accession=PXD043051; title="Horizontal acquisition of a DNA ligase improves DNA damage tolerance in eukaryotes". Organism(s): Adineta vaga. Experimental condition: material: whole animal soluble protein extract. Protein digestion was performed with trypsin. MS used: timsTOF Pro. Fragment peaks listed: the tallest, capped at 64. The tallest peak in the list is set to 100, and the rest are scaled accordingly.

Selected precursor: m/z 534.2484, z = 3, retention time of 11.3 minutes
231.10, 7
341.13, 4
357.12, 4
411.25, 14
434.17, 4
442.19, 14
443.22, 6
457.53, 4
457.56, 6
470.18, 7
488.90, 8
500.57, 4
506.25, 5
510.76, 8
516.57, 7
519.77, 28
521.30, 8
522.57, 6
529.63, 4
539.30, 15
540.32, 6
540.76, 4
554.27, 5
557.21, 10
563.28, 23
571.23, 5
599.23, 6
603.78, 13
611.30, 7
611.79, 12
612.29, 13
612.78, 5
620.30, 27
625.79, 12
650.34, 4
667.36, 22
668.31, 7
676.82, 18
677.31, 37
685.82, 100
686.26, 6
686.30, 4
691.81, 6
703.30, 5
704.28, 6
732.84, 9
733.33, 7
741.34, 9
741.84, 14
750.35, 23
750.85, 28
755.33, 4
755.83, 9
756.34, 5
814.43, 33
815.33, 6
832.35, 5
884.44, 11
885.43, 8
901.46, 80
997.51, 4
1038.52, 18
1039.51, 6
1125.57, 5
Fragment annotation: y3 411.25, y4 539.30, y5 667.36, y6 814.43, y7 901.46, y8 1038.52, y8 2+ 519.77, y9 1125.57, y9 2+ 563.28, y5-NH3 650.34, y7-NH3 884.44, y8-H2O 2+ 510.76, y9-H2O 2+ 554.27, b3-H2O 357.12
What it could be:
1. NEMTSHSFQQHVR (firm)
Precursor error: +1.3 ppm | Matched intensity: 33%